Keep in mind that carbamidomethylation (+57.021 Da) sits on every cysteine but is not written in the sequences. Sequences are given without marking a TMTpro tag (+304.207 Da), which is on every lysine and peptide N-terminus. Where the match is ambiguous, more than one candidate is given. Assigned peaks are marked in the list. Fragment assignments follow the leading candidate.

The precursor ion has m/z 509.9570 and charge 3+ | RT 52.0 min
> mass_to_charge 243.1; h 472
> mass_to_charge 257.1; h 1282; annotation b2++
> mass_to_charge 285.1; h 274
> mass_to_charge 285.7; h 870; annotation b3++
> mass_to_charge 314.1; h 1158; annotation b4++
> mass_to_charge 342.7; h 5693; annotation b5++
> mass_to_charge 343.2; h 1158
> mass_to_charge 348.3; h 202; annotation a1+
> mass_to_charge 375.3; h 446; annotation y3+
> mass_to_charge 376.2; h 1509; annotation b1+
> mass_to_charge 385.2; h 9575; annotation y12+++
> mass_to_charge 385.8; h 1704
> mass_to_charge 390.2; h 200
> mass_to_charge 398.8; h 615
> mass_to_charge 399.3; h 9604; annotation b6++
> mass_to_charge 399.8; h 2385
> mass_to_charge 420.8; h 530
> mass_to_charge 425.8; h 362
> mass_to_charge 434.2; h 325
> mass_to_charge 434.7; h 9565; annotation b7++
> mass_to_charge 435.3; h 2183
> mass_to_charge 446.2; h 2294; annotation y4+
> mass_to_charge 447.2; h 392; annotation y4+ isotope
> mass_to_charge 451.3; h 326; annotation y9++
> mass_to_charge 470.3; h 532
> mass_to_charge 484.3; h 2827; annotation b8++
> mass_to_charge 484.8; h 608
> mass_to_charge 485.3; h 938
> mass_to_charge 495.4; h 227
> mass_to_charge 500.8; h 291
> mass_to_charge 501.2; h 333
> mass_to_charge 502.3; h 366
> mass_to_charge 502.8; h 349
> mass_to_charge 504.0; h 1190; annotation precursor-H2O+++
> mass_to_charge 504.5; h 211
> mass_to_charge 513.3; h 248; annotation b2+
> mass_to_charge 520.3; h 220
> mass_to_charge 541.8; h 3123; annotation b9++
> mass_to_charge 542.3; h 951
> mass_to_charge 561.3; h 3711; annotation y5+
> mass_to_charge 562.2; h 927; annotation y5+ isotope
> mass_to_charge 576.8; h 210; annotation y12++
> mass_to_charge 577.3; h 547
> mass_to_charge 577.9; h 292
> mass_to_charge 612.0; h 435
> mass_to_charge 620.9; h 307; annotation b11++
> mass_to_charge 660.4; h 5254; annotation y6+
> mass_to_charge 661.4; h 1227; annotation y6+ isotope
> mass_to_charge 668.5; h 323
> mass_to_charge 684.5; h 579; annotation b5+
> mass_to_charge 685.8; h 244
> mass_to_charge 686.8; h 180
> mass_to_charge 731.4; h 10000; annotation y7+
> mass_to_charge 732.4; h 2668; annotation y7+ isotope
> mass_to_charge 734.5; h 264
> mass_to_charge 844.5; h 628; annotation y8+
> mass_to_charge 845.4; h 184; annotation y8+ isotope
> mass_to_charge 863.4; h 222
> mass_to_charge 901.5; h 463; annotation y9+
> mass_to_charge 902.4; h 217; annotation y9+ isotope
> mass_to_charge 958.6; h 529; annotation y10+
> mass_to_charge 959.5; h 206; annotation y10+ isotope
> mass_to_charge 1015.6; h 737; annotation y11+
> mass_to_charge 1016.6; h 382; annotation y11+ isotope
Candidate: AHGGGIAVDASLR, probability 99%
PTMs: only the fixed ones | Formula: C59[13C]7H111N19[15N]2O20 | Calculated monoisotopic mass: 1526.8490 Da | Precursor mass error: +0.1 ppm | Cleavages seen: 11 of 12

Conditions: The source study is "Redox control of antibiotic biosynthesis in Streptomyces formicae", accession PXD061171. The sample comes from Streptomyces formicae. Experimental condition: material: whole-cell biomass; medium: SFM agar; time: 5 days growth. The protease here was trypsin. Mass spectrometer Orbitrap Eclipse, fragmentation CID. Fragment m/z values are accurate only to about 0.5.